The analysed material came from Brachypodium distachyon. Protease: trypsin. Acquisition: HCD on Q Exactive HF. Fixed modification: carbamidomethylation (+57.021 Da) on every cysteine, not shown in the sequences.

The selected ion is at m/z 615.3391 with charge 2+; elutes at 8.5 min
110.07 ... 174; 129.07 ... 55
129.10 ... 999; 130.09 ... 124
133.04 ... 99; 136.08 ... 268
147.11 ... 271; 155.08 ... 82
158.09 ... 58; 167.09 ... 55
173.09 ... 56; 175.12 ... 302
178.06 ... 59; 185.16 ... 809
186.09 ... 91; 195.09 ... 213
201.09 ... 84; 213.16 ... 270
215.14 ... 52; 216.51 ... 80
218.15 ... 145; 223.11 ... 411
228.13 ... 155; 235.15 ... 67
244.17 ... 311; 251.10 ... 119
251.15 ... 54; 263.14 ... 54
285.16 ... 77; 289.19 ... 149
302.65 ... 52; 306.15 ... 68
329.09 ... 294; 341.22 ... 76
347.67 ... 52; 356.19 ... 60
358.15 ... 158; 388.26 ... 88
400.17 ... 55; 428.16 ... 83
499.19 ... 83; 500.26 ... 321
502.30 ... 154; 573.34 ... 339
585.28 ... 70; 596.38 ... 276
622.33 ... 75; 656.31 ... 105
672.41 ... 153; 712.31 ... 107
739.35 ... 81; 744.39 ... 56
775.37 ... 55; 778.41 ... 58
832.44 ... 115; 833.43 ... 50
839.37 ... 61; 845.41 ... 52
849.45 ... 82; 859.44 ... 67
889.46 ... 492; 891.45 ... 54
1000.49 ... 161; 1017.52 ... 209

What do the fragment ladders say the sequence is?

The precursor has m/z 615.3391 and charge 2+, which gives a neutral mass of 1228.664 Da.

y ladder from the C-terminus, baseline water + proton = 19.018:
y1 147.11: +128.09 = K
y2 218.15: +71.04 = A
y3 289.19: +71.04 = A
y4 388.26: +99.07 = V
y5 502.30: +114.04 = N
y6 573.34: +71.04 = A
y7 672.41: +99.07 = V
y8 832.44: +160.03 = C(+57.02)
y9 889.46: +57.02 = G
y10 1017.52: +128.06 = Q
Subtract the last y ion from the whole peptide (MH+): 212.15 = a gap consistent with L/I + V

With a proton (1.007) as the starting point, the b ladder from the N-terminus reads:
b2 213.16: +212.15 = a gap consistent with L/I + V
b3 341.22: +128.06 = Q

From these steps alone: {212.15}QGCVANVAAK.

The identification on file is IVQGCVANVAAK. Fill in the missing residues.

212.15 = IV (calculated 212.152)
Its calculated mass is 1228.660 Da, and the precursor gives 1228.664.

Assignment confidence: secure
Fragment assignments: 129.10: y1-18; 185.16: a2; 889.46: y9; 573.34: y6; 147.11: y1; 213.16: b2; 1017.52: y10; 1000.49: y10-17; 502.30: y5; 672.41: y7; 289.19: y3; 218.15: y2; 130.09: y1-17; 832.44: y8; 133.04: immonium C(cam); 388.26: y4; 341.22: b3